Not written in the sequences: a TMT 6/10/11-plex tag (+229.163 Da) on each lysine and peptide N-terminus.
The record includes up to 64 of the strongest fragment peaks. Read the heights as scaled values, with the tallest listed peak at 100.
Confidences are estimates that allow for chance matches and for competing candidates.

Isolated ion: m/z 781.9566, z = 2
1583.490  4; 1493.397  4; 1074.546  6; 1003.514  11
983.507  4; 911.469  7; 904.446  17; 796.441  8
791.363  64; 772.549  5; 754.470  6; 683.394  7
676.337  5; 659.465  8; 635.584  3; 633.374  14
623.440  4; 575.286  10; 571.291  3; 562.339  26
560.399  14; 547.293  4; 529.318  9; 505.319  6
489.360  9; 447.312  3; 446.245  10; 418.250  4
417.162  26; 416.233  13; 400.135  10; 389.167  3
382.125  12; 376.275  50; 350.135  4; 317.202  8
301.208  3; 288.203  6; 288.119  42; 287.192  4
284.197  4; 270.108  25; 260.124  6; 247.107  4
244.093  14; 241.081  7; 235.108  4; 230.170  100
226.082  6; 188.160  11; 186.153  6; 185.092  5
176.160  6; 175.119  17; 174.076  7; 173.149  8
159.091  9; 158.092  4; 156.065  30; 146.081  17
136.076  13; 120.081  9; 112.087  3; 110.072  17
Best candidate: SEETDIVALK
Conf.: firm
Molecular formula: C63[13C]8H121N13[15N]2O23
Monoisotopic mass: 1561.8969 Da
Backbone bonds with an ion: 9 of 9
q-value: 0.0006
Protein's organism: Pisum sativum
Neutral mass: 1561.899 Da
Cleavage: one end was not made by the enzyme
Fragment matches:
intact tag 230.170
internal IVA 284.197
b1 317.202
y1 376.275
a2 418.250
b2 446.245
y2 489.360
a3 547.293
y3 560.399
b3 575.286
y4 659.465
b4 676.337
y5 772.549
b5 791.363
b6 904.446
b7 1003.514
b8 1074.546

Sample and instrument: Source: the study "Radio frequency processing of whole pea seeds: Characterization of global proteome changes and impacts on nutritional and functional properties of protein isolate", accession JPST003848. Species sampled: Lathyrus oleraceus subsp. oleraceus. The sample: material: seed protein isolate. The protease here was trypsin. Setup: Q Exactive, HCD.